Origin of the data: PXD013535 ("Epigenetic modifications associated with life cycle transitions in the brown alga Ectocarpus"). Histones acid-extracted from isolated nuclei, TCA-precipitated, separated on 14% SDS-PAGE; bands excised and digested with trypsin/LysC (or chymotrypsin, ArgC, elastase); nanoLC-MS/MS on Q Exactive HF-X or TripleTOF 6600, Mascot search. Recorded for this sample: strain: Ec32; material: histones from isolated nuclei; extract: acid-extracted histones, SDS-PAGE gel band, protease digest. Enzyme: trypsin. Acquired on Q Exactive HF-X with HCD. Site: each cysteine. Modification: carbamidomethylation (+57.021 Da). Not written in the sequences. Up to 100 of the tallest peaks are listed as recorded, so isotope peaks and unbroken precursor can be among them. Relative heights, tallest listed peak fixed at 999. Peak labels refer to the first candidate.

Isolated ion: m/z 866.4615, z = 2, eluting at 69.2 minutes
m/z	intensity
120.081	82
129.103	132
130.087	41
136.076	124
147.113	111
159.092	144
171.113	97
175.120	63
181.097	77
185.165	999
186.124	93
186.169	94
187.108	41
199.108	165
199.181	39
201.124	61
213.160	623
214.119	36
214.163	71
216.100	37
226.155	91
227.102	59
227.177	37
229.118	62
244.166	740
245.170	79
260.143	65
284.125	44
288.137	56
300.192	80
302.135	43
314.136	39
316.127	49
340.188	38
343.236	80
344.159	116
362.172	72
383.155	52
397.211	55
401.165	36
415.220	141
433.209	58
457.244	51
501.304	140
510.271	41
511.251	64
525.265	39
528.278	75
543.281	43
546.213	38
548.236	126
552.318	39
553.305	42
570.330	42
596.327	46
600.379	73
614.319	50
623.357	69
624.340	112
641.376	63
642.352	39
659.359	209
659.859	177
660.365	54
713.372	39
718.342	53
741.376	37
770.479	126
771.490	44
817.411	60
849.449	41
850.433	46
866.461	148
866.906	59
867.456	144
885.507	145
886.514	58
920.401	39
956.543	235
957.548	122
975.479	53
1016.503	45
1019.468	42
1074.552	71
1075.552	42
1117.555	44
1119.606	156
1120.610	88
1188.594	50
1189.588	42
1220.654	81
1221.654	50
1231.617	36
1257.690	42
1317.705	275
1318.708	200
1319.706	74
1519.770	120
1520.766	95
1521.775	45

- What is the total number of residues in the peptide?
  17 residues in total.

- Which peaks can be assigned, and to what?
  185.165 is a2, 244.166 is y2, 213.160 is b2, 1317.705 is y13, 956.543 is y10, 659.359 is y13²⁺, 1318.708 is y13 isotope, 659.859 is y13²⁺ isotope, 199.108 is internal PT, 1119.606 is y11, 866.461 is precursor²⁺, 885.507 is y9, 415.220 is b4, 501.304 is y5, 129.103 is y1-H2O, 770.479 is y8, 548.236 is internal PTYAD, 136.076 is immonium Y, 957.548 is y10 isotope, 1519.770 is y15, 344.159 is internal PTY-H2O, 147.113 is y1, 171.113 is internal GL, 1520.766 is y15 isotope, 186.169 is a2 isotope, 226.155 is y2-H2O, 1120.610 is y11 isotope, 1220.654 is y12, 343.236 is y3, 300.192 is b3, 245.170 is y2 isotope, 181.097 is internal PT-H2O, 1319.706 is y13 2nd isotope, 362.172 is internal PTY, 214.163 is b2 isotope, 886.514 is y9 isotope, 433.209 is internal PTYA, 397.211 is b4-H2O, 660.365 is y13²⁺ 2nd isotope, 1221.654 is y12 isotope, 1521.775 is y15 2nd isotope, 284.125 is internal VSD-H2O, 771.490 is y8 isotope, 302.135 is internal VSD, 1019.468 is b10, 187.108 is internal VS, 130.087 is y1-NH3, 314.136 is internal DPT, 401.165 is internal SDPT, 1231.617 is b12

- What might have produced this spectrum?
  1) LVSDPTYADGLVSAVPK 99%

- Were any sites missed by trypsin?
  Zero.

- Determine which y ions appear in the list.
  y1, y2, y3, y5, y8, y9, y10, y11, y12, y13 and y15.

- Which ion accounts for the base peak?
  m/z 185.165 is identified as a2, representing the first 2 residues (LV), charge 1+, minus CO.

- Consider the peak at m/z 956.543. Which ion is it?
  The peak at m/z 956.543 is the ion y10, which here means the last 10 residues (ADGLVSAVPK), charge 1+.